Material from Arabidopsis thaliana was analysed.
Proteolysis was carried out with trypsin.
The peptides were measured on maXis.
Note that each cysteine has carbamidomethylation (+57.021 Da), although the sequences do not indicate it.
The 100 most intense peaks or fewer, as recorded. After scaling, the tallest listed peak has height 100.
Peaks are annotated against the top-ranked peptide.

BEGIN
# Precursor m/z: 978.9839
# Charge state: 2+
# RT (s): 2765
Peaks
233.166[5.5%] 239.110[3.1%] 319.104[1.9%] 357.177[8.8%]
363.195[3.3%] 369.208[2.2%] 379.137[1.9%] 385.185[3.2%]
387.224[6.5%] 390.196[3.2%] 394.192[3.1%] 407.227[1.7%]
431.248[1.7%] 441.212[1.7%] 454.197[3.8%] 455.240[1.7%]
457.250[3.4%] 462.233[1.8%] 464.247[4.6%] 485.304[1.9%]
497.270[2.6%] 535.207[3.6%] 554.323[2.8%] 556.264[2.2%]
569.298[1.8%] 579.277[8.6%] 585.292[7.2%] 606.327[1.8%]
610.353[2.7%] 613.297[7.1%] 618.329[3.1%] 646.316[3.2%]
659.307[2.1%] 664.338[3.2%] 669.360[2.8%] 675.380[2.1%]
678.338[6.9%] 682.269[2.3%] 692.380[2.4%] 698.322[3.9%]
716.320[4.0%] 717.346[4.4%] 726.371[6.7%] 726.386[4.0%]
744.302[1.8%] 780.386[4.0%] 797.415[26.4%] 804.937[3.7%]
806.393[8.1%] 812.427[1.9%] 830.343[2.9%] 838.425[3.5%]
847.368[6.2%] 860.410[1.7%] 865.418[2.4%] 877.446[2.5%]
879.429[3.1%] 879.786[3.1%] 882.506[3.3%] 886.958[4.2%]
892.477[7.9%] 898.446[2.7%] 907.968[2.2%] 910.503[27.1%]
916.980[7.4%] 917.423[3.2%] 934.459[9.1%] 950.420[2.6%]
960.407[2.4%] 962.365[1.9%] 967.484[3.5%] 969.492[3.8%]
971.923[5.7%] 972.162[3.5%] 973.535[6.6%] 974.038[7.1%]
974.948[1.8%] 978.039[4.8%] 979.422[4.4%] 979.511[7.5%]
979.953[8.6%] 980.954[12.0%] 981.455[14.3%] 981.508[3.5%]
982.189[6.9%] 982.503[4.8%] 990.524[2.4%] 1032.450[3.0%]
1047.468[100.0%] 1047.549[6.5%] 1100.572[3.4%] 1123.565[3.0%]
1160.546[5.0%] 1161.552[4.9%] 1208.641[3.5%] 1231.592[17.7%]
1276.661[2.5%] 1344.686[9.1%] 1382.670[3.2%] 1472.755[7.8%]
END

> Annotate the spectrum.
950.420 [y(7)]; 1047.468 [y(8) +P]; 1160.546 [y(9) +I]; 1231.592 [y(10) +A]; 1344.686 [y(11) +L]; 1472.755 [y(12) +Q]; 357.177 [b(3) +DIQ]; 613.297 [b(5) +QQ]; 726.371 [b(6) +L]; 797.415 [b(7) +A]; 910.503 [b(8) +I]; 457.250 [y(4)-CH4SO]; 664.338 [y(11)-NH3²⁺]; 780.386 [b(7)-NH3]; 892.477 [b(8)-H2O]; 990.524 [b(9)-NH3]; 882.506 [a(8)]; 385.185 [internal-QQQ]; 1161.552 [y(9) iso1]

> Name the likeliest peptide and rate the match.
DIQQQLAIPNWEQAM[Oxidation]R
Confidence in the match: near certain
Alternatives: none

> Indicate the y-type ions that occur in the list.
y7, y8, y9, y10, y11 and y12.